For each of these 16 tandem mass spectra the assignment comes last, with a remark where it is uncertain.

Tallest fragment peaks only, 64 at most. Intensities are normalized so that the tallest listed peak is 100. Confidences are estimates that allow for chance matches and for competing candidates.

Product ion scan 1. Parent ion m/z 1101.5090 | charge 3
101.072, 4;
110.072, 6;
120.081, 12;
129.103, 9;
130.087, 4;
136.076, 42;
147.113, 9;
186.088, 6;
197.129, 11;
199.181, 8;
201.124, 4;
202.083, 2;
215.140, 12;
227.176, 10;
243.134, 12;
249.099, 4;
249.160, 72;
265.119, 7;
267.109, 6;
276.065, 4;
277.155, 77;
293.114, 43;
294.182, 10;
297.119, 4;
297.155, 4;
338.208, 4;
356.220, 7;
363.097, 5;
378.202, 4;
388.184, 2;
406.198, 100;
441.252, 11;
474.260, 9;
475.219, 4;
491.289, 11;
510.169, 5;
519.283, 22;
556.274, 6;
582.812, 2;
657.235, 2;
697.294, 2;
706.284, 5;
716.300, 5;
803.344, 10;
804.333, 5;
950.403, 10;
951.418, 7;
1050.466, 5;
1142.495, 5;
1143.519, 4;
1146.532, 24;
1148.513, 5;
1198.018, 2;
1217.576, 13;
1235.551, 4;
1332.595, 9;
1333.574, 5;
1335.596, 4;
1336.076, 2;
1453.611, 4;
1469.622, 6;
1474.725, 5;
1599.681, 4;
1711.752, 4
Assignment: IYEILSNGQGQGQ(+0.98)AMIEHDAPVFSC(+57.02)DFFK (prob. 45%); or IYEILSN(+0.98)GQGQGQAMIEHDAPVFSC(+57.02)DFFK (prob. 25%); or IYEILSNGQ(+0.98)GQGQAMIEHDAPVFSC(+57.02)DFFK (prob. 10%)
Protein match: Poly(A)+ RNA export protein (NCU04288, Q7S7P1)
Fragment assignments (top candidate):
ion	m/z
b3	406.198
b2	277.155
a2	249.160
internal YE	293.114
immonium Y	136.076
y9	1146.532
b4	519.283
y10	1217.576
internal EI-CO	215.140
internal EI	243.134
immonium F	120.081
internal PV	197.129
y3	441.252
a4	491.289
y7	950.403
y6	803.344
internal IL	227.176
y2	294.182
y1	147.113
y11	1332.595
y1-H2O	129.103
internal IL-CO	199.181
internal EIL	356.220
internal YE-CO	265.119
immonium H	110.072
internal EH	267.109
y4	556.274
internal GQ	186.088
internal SC(+57.02)D	363.097
y5	716.300
internal PVFSC(+57.02)D	706.284
internal FSC(+57.02)D	510.169
y18^2+	1050.466
internal LS	201.124
internal EH-H2O	249.099
a3	378.202
y14	1711.752
y1-NH3	130.087
internal EIL-H2O	338.208
y22^2+	1235.551
immonium Q	101.072
internal C(+57.02)D	276.065
internal SN	202.083
y21-H2O^2+	1198.018
b3-H2O	388.184
y24^2+	1336.076

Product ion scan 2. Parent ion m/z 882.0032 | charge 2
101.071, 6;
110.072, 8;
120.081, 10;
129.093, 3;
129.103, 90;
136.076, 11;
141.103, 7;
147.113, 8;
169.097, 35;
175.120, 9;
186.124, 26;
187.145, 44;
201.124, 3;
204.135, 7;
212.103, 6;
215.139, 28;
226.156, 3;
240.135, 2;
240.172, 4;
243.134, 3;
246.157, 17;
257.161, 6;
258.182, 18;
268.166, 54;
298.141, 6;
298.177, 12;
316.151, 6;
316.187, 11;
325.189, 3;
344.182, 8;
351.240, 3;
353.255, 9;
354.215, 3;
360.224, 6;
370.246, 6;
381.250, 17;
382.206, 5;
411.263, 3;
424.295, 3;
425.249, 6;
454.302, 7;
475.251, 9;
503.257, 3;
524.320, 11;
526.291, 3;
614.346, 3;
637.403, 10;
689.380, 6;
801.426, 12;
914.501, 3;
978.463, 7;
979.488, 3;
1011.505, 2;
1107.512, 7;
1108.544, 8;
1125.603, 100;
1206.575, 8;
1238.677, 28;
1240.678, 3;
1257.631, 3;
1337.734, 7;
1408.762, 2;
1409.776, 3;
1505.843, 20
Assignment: AGKPAVLPNLGQIGAEAR via the M+1 peak (prob. 99%)
Theoretical neutral mass: 1760.9897 Da
Share of listed intensity explained: 41%
Protein match: Protein sey1 (sey1, Q9P5X6)
Fragment assignments:
ion	m/z
y11	1125.603
internal PAV	268.166
y12	1238.677
y15	1505.843
internal PAVL	381.250
y2	246.157
y8	801.426
b6	524.320
b7	637.403
y1	175.120
y13	1337.734
b5	425.249
a2	101.071
b3	257.161
internal PNLG	382.206
y9	914.501
b4	354.215
y5	503.257
internal LPN	325.189
y10-NH3	1011.505
b3-NH3	240.135

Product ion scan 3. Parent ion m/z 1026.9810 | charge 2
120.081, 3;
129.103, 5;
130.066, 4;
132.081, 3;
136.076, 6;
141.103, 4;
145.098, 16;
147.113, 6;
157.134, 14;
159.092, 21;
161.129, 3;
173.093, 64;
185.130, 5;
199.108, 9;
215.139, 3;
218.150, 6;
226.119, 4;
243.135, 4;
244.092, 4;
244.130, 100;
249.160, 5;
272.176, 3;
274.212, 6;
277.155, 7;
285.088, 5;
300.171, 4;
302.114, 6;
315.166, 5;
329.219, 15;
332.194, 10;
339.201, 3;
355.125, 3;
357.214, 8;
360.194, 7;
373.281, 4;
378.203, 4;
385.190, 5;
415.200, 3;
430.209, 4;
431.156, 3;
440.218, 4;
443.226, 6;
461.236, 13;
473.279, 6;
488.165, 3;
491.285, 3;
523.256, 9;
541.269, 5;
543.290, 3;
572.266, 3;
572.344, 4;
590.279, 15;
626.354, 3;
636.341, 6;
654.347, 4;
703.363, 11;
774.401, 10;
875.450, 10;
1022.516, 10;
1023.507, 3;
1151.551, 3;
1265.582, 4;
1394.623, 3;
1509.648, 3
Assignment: TAAIWDENEFTALEENAK via the M+1 peak (prob. 99%)
Theoretical neutral mass: 2050.9484 Da
Share of listed intensity explained: 75%
Protein match: Pentafunctional AROM polypeptide (aro-1, Q8X071)
Fragment assignments:
ion	m/z
b3	244.130
b2	173.093
immonium W	159.092
a2	145.098
y5	590.279
a4	329.219
internal AI-CO	157.134
y4	461.236
y6	703.363
y3	332.194
y8	875.450
y7	774.401
y9	1022.516
b4	357.214
internal WD	302.114
y1	147.113
y2	218.150
y4-H2O	443.226
y1-H2O	129.103
internal AI	185.130
y3-NH3	315.166
b3-H2O	226.119
internal EN	244.092
internal IW	300.171
internal LE	243.135
y10	1151.551
internal IWD	415.200
immonium F	120.081
b5	543.290
internal WDE	431.156
b4-H2O	339.201
internal IW-CO	272.176
y5-H2O	572.266
internal DENE	488.165
internal LE-CO	215.139

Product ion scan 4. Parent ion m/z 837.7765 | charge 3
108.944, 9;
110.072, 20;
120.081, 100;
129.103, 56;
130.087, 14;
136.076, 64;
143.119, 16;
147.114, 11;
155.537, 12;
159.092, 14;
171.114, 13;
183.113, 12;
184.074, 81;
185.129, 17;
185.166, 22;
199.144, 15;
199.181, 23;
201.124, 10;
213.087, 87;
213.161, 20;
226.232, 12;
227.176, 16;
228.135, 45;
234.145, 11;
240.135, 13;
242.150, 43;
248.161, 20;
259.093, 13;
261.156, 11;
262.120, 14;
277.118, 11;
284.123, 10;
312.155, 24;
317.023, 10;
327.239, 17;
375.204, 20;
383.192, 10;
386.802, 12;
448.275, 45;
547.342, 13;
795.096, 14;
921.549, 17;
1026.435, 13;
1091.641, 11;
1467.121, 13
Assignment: LNFFEEVSAPDVAAVNFLVSLTK via the M+1 peak (prob. 90%)
Theoretical neutral mass: 2509.3104 Da
Share of listed intensity explained: 42%
Protein match: Nonsense-mediated mRNA decay protein (NCU01939, Q7SDN4)
Fragment assignments:
ion	m/z
immonium F	120.081
y1-H2O	129.103
y4	448.275
b2	228.135
internal VAA	242.150
internal PDV	312.155
b3	375.204
y2	248.161
y8	921.549
y1-NH3	130.087
y5	547.342
y10	1091.641
y1	147.114
internal APDV	383.192
internal APD	284.123

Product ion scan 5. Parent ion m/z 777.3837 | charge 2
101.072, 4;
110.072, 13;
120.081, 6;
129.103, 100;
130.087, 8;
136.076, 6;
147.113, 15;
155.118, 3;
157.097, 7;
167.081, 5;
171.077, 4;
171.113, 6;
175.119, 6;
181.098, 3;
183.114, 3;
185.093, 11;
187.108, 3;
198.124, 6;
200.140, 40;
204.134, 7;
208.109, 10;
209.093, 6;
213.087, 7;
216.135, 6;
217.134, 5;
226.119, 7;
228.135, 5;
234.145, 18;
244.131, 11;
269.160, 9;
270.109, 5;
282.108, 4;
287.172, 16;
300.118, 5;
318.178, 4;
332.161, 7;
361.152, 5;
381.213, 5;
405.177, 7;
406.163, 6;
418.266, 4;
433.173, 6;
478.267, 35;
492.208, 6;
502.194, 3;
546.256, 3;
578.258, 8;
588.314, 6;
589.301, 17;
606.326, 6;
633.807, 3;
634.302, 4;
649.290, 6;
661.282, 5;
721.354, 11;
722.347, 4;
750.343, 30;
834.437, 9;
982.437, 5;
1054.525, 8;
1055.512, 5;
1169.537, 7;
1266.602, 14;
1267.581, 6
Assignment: AKSPDGYIDQPFSK via the M+1 peak (prob. 99%)
Theoretical neutral mass: 1551.7569 Da
Share of listed intensity explained: 69%
Protein match: 12-oxophytodienoate reductase 1 (mig-3, Q7RWB4)
Fragment assignments:
ion	m/z
y1-H2O	129.103
b2	200.140
y4	478.267
y2	234.145
y5-NH3	589.301
b3	287.172
y1	147.113
y11	1266.602
internal SP	185.093
y6	721.354
y7	834.437
b3-H2O	269.160
y9	1054.525
y1-NH3	130.087
internal QP	226.119
internal PD	213.087
internal SP-CO	157.097
internal PFS	332.161
y2-H2O	216.135
y5-H2O	588.314
immonium Y	136.076
y5	606.326
immonium F	120.081
internal PDGY	433.173
internal QP-CO	198.124
internal PDGYID	661.282
internal PDG	270.109
y3	381.213
internal SPD	300.118
internal SP-H2O	167.081
internal SPD-H2O	282.108
immonium Q	101.072
internal PDGYI	546.256
b2-NH3	183.114
y11^2+	633.807

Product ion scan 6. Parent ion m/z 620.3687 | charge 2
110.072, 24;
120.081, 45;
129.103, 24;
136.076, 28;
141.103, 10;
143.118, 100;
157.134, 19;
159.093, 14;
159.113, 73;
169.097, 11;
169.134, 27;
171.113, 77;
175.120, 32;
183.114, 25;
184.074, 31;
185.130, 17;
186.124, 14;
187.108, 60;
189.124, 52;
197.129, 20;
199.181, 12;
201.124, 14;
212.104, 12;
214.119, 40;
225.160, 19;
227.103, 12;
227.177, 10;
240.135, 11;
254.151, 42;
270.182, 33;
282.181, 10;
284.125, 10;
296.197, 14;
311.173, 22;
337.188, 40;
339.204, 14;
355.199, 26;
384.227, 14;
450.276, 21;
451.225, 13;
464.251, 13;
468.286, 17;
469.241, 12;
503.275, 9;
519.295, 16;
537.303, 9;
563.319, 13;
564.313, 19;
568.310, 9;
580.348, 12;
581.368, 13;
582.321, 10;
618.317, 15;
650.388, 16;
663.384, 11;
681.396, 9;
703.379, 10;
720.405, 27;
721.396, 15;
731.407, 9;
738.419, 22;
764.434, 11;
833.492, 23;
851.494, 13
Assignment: GIVNPVGTILSVA (prob. 98%)
Theoretical neutral mass: 1238.7234 Da
Share of listed intensity explained: 37%
Protein match: 3-isopropylmalate dehydrogenase (leu-1, P34738)
Fragment assignments:
ion	m/z
a2	143.118
b2	171.113
y2	189.124
internal PVG	254.151
b3	270.182
b8-H2O	720.405
internal PVGT	355.199
b9-H2O	833.492
internal VNP	311.173
b8	738.419
internal PVGTI	468.286
b8-NH3	721.396
b4	384.227
b6-NH3	563.319
b9	851.494
internal PVGTIL	581.368
b5-NH3	464.251
b6	580.348

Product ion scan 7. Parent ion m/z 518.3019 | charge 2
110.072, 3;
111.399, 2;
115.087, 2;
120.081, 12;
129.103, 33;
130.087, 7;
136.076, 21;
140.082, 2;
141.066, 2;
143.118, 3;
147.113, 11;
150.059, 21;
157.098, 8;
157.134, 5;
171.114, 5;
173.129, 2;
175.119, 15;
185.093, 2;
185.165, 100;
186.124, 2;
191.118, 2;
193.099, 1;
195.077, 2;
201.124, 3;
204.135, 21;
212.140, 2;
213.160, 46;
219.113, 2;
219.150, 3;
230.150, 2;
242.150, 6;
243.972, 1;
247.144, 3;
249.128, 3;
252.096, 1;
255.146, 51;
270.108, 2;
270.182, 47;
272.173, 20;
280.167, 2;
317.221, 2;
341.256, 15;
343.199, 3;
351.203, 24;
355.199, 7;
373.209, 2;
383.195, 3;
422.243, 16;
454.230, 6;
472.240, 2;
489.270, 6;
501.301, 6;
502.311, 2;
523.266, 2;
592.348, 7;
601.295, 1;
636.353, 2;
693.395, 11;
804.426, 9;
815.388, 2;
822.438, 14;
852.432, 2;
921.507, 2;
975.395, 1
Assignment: LVETGLAFGK via the M+1 peak (prob. 99%)
Theoretical neutral mass: 1033.5808 Da
Share of listed intensity explained: 54%
Protein match: Nucleolar protein 2 (NCU02511, Q7SHV1)
Fragment assignments:
ion	m/z
a2	185.165
b2	213.160
y1-H2O	129.103
y3	351.203
y2	204.135
y4	422.243
y8	822.438
immonium F	120.081
y1	147.113
y7	693.395
y8-H2O	804.426
y6	592.348
y1-NH3	130.087
internal GLA	242.150
internal GL	171.114
internal GL-CO	143.118
internal TGLA	343.199
internal AF	219.113
y9	921.507
y2-H2O	186.124
internal AF-CO	191.118

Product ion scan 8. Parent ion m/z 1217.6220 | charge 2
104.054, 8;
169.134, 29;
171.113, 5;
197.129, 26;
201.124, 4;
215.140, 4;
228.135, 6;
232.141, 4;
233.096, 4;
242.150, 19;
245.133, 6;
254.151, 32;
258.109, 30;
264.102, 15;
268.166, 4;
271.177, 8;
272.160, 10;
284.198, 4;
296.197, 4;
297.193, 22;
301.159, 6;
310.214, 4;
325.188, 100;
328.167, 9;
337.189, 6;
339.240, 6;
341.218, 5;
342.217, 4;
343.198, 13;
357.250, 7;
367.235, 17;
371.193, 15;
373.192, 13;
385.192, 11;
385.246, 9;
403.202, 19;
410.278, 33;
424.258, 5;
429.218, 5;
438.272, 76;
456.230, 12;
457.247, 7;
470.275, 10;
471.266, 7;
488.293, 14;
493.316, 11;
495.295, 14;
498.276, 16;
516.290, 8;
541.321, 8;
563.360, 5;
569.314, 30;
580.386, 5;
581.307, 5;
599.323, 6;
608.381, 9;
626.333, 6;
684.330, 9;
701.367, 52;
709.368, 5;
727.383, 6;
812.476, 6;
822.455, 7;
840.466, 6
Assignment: AADLVQGPVLVEDTC(+57.02)LC(+57.02)FNALK via the M+1 peak (prob. 35%)
Fragment assignments:
ion	m/z
b3	258.109
b4	371.193
a4	343.198

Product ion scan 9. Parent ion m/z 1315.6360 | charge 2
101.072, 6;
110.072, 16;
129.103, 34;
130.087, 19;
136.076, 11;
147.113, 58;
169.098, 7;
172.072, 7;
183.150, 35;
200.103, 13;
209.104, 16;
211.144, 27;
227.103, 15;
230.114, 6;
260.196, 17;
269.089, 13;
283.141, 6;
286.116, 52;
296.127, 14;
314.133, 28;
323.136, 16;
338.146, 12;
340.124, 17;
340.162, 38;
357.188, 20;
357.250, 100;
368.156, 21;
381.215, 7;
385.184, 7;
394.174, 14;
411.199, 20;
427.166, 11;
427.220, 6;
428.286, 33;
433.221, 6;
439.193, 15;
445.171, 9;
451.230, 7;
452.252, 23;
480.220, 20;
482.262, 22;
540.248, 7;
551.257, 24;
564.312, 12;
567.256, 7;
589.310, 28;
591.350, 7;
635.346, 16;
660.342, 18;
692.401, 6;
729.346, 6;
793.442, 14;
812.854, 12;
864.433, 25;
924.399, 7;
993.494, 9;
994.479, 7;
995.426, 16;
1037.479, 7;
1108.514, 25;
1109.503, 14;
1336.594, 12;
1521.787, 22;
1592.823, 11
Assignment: IPESMPSSHAAPMLC(+57.02)AGVTTYAPLK via the M+1 peak (prob. 99%)
Theoretical neutral mass: 2628.2750 Da
Share of listed intensity explained: 49%
Protein match: alcohol dehydrogenase (NADP(+)) (NCU08402, Q7SC51)
Fragment assignments:
ion	m/z
y3	357.250
y1	147.113
a2	183.150
y1-H2O	129.103
y4	428.286
internal PES	314.133
b2	211.144
b11	1108.514
internal PSSHAA	551.257
y14	1521.787
internal PSSHA	480.220
y1-NH3	130.087
y2	260.196
immonium H	110.072
internal PES-H2O	296.127
y7	793.442
b13	1336.594
immonium Y	136.076
y15	1592.823
b10	1037.479
b5-H2O	540.248
y5	591.350
y6	692.401
b4	427.220

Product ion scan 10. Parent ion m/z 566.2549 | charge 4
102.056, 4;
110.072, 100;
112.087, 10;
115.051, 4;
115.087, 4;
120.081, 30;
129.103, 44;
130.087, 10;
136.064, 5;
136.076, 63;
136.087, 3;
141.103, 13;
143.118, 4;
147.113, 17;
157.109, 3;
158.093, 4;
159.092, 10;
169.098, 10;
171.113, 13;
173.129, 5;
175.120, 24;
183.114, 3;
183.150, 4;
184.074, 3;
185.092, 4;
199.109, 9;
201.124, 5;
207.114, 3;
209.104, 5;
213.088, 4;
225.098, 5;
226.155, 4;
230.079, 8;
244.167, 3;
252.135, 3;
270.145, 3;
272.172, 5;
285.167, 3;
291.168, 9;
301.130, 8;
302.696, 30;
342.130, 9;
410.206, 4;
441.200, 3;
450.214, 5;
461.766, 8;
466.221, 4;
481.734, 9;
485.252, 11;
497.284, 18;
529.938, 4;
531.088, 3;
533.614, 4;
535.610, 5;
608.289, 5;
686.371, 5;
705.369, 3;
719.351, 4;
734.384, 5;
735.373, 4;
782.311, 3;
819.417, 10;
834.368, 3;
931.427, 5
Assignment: TPAWHS(+79.97)GSRTPAPDSFGHGSK via the M+2 peak (prob. 35%); or TPAWHSGSRT(+79.97)PAPDSFGHGSK via the M+2 peak (prob. 30%); or TPAWHSGS(+79.97)RTPAPDSFGHGSK via the M+2 peak (prob. 25%)
The fragments leave the site open.
Protein match: Transcription elongation factor spt5 (trf-3, Q7S3C4)
Fragment assignments (top candidate):
ion	m/z
immonium H	110.072
y1-H2O	129.103
immonium F	120.081
y1	147.113
a2	171.113
y5	485.252
immonium R-NH3	112.087
immonium W	159.092
y1-NH3	130.087
b2	199.109
b9-H3PO4^2+	481.734
y3	291.168
y9	931.427
y9^2+	466.221
y7	719.351
b3	270.145
b3-H2O	252.135
y8	834.368

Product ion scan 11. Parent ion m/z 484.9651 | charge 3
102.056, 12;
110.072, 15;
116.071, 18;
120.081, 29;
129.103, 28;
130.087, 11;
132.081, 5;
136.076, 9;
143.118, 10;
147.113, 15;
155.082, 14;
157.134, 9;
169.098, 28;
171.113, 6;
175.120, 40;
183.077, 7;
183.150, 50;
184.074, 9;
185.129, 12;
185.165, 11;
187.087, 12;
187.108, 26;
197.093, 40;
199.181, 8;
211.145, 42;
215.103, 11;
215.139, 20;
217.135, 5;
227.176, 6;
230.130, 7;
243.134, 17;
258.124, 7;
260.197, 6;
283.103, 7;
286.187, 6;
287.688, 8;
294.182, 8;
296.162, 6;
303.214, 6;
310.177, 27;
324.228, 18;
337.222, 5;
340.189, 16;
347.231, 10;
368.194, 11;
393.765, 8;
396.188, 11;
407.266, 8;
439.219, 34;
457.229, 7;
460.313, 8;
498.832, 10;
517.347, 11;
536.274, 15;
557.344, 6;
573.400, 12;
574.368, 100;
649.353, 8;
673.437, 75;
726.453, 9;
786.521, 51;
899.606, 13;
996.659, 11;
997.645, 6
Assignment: E(+14.02)ALEPLLVGTLKR (prob. 85%)
Theoretical neutral mass: 1451.8712 Da
Share of listed intensity explained: 69%
Protein match: Probable cytochrome b5 (B23L21.190, Q9P5L0)
Fragment assignments:
ion	m/z
y5	574.368
y6	673.437
y7	786.521
internal PL-CO	183.150
internal PL	211.145
y1	175.120
b2-H2O	197.093
b4-H2O	439.219
b3-H2O	310.177
a2	187.108
internal TL	215.139
a1	116.071
internal PLL	324.228
internal LE	243.134
internal LEP	340.189
b5-H2O	536.274
y8	899.606
immonium E	102.056
internal AL	185.129
y4	517.347
b2	215.103
y9	996.659
y9^2+	498.832
internal AL-CO	157.134
y7^2+	393.765
y5^2+	287.688
internal LL-CO	199.181
b6-H2O	649.353
b4	457.229
y5-NH3	557.344
y2	303.214
internal LL	227.176
y2-NH3	286.187
y6^2+	337.222

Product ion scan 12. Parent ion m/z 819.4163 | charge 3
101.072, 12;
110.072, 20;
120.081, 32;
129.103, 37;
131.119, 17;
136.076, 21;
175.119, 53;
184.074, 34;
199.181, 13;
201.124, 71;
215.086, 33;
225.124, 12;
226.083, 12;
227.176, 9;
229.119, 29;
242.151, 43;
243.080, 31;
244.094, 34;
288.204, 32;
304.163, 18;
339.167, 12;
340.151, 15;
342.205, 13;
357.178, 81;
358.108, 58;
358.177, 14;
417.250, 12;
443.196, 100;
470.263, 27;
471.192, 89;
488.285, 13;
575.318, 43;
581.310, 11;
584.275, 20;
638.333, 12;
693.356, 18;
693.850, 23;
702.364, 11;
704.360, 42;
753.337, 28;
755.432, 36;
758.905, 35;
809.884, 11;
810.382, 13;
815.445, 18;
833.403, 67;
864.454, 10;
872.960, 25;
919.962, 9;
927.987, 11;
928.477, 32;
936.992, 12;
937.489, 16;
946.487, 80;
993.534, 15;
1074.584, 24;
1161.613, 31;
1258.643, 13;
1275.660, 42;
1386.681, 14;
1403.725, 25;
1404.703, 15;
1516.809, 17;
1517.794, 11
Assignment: C(+39.99)VDILQDILQNSKLEESAIER (prob. 75%)
Fragment assignments:
ion	m/z
a4	443.196
b4	471.192
internal LQD	357.178
y8	946.487
internal DI-CO	201.124
y7	833.403
b3	358.108
y1	175.119
internal LQ	242.151
y5	575.318
y6	704.360
y11	1275.660
y13^2+	758.905
internal QD	244.094
a2	215.086
y8-H2O	928.477
b2	243.080
y10	1161.613
internal DI	229.119
internal DILQ	470.263
y15^2+	872.960
y12	1403.725
y9	1074.584
y12-NH3^2+	693.850
b5	584.275
y14^2+	815.445
y2	304.163
y12-H2O^2+	693.356
y13	1516.809
y16^2+ isotope	937.489
y17^2+	993.534
y12-NH3	1386.681
y11-NH3	1258.643
internal DIL	342.205
internal IL-CO	199.181
y4	488.285
immonium Q	101.072
y3	417.250
y16^2+	936.992
y11^2+	638.333
y12^2+	702.364
y10^2+	581.310
y16-H2O^2+	927.987
y15-NH3^2+	864.454
internal IL	227.176

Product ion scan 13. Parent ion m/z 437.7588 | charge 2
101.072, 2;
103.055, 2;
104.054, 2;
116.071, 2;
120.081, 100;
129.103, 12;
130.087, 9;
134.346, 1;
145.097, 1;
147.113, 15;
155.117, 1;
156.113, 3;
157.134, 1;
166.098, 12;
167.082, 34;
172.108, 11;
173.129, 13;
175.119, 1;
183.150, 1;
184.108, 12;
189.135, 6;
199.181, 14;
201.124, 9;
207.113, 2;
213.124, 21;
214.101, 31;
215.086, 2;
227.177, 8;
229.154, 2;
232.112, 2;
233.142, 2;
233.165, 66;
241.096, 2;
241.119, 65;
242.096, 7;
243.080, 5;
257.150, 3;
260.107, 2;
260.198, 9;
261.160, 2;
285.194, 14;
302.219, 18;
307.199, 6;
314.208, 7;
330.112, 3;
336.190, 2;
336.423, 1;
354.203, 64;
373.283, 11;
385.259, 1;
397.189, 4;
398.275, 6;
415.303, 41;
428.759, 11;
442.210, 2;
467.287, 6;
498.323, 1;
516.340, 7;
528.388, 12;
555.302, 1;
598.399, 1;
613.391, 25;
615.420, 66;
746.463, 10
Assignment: QMSLLLR(+14.02) (prob. 90%)
Theoretical neutral mass: 873.5106 Da
Share of listed intensity explained: 28%
Protein match: ATP synthase subunit alpha, mitochondrial (atp-1, P37211)
Fragment assignments:
ion	m/z
y5	615.420
y3	415.303
y2	302.219
y2-NH3	285.194
y4	528.388
y1-NH3	172.108
precursor-H2O^2+	428.759
y6	746.463
internal SLL	314.208
b2-H2O	242.096
y1	189.135
y3-NH3	398.275
b2-NH3	243.080
b3-NH3	330.112
a1	101.072
a2	232.112
immonium M	104.054
b4-H2O	442.210
b2	260.107
b5-H2O	555.302
y5-NH3	598.399

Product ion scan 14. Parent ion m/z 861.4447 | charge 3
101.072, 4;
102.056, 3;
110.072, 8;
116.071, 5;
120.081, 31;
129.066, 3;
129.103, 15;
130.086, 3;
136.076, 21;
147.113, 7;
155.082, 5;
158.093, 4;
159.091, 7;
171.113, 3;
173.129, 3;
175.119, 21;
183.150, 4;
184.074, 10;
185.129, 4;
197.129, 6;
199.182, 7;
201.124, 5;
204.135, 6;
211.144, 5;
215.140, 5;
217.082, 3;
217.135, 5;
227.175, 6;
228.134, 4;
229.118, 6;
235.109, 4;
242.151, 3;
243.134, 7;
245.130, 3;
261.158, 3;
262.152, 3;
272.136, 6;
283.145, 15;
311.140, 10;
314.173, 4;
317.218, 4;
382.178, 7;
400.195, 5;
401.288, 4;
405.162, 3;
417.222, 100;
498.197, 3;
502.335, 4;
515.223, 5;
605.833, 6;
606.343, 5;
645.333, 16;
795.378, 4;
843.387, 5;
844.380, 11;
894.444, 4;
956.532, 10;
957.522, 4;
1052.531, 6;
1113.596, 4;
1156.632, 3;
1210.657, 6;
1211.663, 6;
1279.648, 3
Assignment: FYALELIDC(+57.02)PFPPSGYGHVVIGK via the M+3 peak (prob. 90%)
Theoretical neutral mass: 2578.2930 Da
Share of listed intensity explained: 31%
Protein match: Squalene monooxygenase (NCU08280, Q7S8B3)
Fragment assignments:
ion	m/z
immonium F	120.081
immonium Y	136.076
a2	283.145
y1-H2O	129.103
b2	311.140
immonium H	110.072
b3	382.178
y1	147.113
y12 isotope	1211.663
y12^2+	605.833
y2	204.135
y12	1210.657
y3	317.218
y11	1113.596
internal ALE	314.173
immonium E	102.056
y1-NH3	130.086
internal C(+57.02)PF	405.162

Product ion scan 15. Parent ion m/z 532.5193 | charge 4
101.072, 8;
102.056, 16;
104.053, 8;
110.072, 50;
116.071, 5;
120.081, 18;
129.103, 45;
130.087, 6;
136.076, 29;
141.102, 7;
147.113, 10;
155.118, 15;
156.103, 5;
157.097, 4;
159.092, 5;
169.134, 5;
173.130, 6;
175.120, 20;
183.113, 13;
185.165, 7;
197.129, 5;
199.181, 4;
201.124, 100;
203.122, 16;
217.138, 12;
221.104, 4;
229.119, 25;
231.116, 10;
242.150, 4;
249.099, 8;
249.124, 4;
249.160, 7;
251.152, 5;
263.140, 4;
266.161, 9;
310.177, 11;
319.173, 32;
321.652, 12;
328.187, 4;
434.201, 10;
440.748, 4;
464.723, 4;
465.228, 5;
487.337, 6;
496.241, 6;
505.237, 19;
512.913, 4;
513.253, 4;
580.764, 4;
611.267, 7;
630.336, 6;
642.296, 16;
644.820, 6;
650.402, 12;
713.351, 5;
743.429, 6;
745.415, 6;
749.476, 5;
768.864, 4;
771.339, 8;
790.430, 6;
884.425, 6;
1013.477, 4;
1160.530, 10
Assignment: DLVMLQHKFEIEHADGSR via the M+2 peak (prob. 98%)
Theoretical neutral mass: 2124.0422 Da
Share of listed intensity explained: 59%
Protein match: Saccharopine dehydrogenase [NADP(+), L-glutamate-forming] (NCU03748, F5HDY3)
Fragment assignments:
ion	m/z
a2	201.124
immonium H	110.072
y3	319.173
b2	229.119
y1	175.120
y5	505.237
immonium F	120.081
y6	642.296
immonium E	102.056
internal VM-CO	203.122
y6^2+	321.652
b3-H2O	310.177
y10	1160.530
internal VM	231.116
y4	434.201
internal HK	266.161
immonium M	104.053
immonium Q	101.072
y7	771.339
y11^2+	644.820
y8	884.425
y12^2+	713.351
y13-NH3^2+	768.864
internal LQ	242.150
b3	328.187

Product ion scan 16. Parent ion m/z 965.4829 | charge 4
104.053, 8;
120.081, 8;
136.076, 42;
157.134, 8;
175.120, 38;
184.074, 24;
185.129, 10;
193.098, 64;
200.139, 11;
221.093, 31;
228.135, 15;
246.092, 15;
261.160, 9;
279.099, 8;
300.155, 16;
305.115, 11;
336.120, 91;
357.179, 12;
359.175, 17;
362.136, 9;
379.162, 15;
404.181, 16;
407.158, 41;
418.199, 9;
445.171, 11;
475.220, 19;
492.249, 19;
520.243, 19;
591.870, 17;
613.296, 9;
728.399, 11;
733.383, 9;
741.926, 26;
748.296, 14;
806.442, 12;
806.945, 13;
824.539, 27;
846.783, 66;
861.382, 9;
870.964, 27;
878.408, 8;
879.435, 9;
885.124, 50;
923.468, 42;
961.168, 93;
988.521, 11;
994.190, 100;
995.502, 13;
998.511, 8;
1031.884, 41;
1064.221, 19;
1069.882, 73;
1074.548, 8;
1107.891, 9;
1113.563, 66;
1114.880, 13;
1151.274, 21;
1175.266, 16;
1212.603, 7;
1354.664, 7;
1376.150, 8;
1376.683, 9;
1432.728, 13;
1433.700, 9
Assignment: GYDALMNLVLDDVQ(+0.98)EAVRDEEGNETTRPLGLVVAR (prob. 25%); or GYDALMNLVLDDVQEAVRDEEGNETTRPLGLVVAR via the M+1 peak (prob. 10%)
Fragment assignments (top candidate):
ion	m/z
b3	336.120
a2	193.098
immonium Y	136.076
b4	407.158
y1	175.120
b2	221.093
y8	824.539
y16^2+	870.964
y14^2+	741.926
a5	492.249
b5	520.243
internal LMN	359.175
y11^2+	591.870
internal DAL	300.155
y32^3+	1175.266
a4	379.162
b7-NH3	748.296
y15^2+ isotope	806.945
y26-H2O^2+	1432.728
y15^2+	806.442
y25-NH3^2+	1376.683
b8-NH3	861.382
b8	878.408
immonium M	104.053

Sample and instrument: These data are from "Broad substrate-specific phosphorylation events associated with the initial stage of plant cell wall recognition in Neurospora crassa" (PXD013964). In terms of species, the sample is from Neurospora crassa. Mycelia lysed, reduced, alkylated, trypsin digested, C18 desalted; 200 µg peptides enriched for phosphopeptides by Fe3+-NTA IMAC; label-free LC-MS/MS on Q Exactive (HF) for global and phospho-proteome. Protease used: trypsin.